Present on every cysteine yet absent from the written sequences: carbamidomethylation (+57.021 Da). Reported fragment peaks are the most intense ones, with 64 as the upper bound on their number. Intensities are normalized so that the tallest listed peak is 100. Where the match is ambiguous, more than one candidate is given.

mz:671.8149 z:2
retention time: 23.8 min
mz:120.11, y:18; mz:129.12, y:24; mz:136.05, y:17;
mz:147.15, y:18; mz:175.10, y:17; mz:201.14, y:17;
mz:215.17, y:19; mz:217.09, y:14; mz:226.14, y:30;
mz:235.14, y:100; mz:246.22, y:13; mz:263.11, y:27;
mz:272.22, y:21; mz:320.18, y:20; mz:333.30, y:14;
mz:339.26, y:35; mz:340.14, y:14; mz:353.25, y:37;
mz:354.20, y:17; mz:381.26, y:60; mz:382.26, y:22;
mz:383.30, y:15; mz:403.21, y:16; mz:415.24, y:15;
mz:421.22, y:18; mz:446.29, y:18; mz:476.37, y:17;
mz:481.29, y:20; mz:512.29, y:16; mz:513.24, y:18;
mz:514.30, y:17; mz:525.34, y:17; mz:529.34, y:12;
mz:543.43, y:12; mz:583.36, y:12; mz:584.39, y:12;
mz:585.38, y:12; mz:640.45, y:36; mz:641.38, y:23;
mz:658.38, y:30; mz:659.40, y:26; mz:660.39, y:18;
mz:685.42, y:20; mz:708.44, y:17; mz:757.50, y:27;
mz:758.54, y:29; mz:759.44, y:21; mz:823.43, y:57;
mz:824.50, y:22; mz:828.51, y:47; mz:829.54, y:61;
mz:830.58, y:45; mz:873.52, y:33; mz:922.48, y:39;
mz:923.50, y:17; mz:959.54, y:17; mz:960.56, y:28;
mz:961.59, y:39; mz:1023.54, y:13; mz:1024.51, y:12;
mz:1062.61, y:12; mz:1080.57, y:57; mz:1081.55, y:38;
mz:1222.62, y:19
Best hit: DFGTVDTMTEVK (confidence 99%)
PTMs: none
Precursor error: +2.2 ppm
Bonds covered: 8 of 11
Species: Nitrosopumilus maritimus
Neutral mass: 1341.615 Da
Residues the ladder does not order: D1-F2, T7-M8, T9-E10
Assigned peaks:
147.15,y(1)
246.22,y(2)
476.37,y(4)
708.44,y(6)
823.43,y(7)
922.48,y(8)
1023.54,y(9)
512.29,y(9)^2+
1080.57,y(10)
263.11,b(2)
320.18,b(3)
421.22,b(4)
129.12,y(1)-18
1062.61,y(10)-18
403.21,b(4)-18
235.14,a(2)
120.11,imm(F)
824.50,y(7) 13C
923.50,y(8) 13C
1081.55,y(10) 13C

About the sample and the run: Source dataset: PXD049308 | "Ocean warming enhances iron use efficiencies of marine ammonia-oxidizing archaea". Species sampled: Nitrosopumilus maritimus SCM1. Experimental condition: strain: SCM1; material: whole cells; medium: trace metal clean medium with 1 mM ammonia. Peptides were generated by digestion with trypsin. The mass spectrometer used for acquisition was Orbitrap Fusion. Expect fragment mass errors of up to 0.5 m/z.